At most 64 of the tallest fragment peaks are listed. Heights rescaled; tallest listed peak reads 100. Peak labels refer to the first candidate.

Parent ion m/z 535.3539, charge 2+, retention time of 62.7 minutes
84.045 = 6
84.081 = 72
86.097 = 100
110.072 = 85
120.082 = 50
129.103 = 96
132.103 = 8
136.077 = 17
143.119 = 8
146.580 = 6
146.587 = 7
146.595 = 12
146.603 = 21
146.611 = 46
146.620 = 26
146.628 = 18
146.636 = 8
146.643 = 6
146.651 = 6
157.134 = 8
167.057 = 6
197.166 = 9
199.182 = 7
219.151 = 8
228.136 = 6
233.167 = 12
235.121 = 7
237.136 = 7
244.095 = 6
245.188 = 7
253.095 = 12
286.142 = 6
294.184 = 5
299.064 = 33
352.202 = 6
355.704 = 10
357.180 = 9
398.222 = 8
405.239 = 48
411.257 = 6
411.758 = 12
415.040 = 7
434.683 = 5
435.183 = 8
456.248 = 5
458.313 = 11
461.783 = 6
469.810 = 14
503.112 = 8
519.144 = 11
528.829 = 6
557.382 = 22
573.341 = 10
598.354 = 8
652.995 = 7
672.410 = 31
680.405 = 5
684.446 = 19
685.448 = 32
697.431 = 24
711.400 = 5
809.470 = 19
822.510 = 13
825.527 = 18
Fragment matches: imm E-18 (84.05); imm K-17 (84.08); imm L/I (86.10); y1 (132.10); y2 (245.19); b8^2 (469.81); b6-17 (680.41); b6 (697.43); b7 (825.53)
Peptide: KLLNEVKIL (prob. 98%)
Mass error: +2.4 ppm; Share of listed intensity explained: 22%; Backbone bonds with an ion: 3 of 8; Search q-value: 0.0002; Protein match: Centromere protein F (CENPF, P49454); Species: Homo sapiens; Measured neutral mass: 1068.693 Da

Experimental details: Taxon: Homo sapiens. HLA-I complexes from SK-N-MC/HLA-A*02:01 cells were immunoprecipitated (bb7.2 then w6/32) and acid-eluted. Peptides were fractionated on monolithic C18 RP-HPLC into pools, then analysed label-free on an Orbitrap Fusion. Sample conditions: run type: fraction series; strain: SK-N-MC expressing HLA-A*02:01; material: cells; health: Ewing sarcoma; treatment: interferon gamma; dose: 100 IU/mL; time: 24 h; extract: HLA class I peptides (bb7.2 immunoprecipitation); fraction: 4. Digestion: none; peptides measured without protease treatment. Fragmentation by HCD; spectra measured on Orbitrap Fusion.